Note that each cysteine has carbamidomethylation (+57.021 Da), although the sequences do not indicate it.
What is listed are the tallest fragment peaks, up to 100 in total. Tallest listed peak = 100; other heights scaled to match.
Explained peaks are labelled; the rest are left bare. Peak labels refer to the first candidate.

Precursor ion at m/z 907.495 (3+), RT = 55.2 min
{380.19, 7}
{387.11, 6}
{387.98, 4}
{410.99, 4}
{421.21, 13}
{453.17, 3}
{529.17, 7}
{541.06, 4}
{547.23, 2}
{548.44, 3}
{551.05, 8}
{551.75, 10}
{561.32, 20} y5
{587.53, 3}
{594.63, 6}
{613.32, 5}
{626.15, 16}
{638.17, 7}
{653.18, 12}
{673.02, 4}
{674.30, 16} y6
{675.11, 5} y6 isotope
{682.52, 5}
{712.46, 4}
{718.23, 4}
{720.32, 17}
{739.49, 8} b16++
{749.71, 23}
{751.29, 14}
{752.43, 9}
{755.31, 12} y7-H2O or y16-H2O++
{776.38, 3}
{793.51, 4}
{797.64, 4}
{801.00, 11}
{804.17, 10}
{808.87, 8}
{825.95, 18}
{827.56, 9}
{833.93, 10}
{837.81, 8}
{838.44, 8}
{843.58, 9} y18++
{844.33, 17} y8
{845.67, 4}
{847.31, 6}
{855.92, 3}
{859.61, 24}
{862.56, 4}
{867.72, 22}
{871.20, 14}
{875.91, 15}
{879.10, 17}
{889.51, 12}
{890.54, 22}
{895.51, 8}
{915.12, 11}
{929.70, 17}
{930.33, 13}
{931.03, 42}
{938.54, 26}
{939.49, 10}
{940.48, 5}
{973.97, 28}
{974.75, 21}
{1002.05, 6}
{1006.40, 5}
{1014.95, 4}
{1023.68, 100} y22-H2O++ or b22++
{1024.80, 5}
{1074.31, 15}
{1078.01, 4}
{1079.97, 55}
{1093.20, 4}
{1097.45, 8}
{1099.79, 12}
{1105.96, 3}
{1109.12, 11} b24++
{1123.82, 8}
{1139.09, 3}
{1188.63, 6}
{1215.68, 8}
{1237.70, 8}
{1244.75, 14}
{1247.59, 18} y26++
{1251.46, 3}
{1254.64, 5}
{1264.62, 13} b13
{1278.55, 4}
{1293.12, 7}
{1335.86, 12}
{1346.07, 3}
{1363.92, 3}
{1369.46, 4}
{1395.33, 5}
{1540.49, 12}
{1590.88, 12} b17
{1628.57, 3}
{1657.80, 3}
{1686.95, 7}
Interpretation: LLPIGYFGSSTGAAAALQSAAVLGDEIK
Reliability: 90%
Lower-ranked matches: none found
Modifications: none | Elemental formula: C123H198N30O39 | Cleavages seen: 9 of 27 | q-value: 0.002 | Protein match: Dienelactone hydrolase family protein (C8U37_1053, A0A2T5IMT1) | Precursor neutral mass: 2719.463 Da | Residues the ladder does not order: P3-S10, T11-A13, Q18-A20, A21-V22, D25-K28

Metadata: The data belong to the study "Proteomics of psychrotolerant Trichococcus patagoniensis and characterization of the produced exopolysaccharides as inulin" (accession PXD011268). The sample material stems from Trichococcus patagoniensis. The sample: strain: DSM 18806T; material: cells; treatment: growth at 0 °C; extract: French press lysate, in-gel tryptic digest; fraction: gel slice d. Enzyme: trypsin. MS instrument: LTQ Orbitrap | fragmentation: CID. Fragment masses are of low resolution, good to about 0.5 m/z.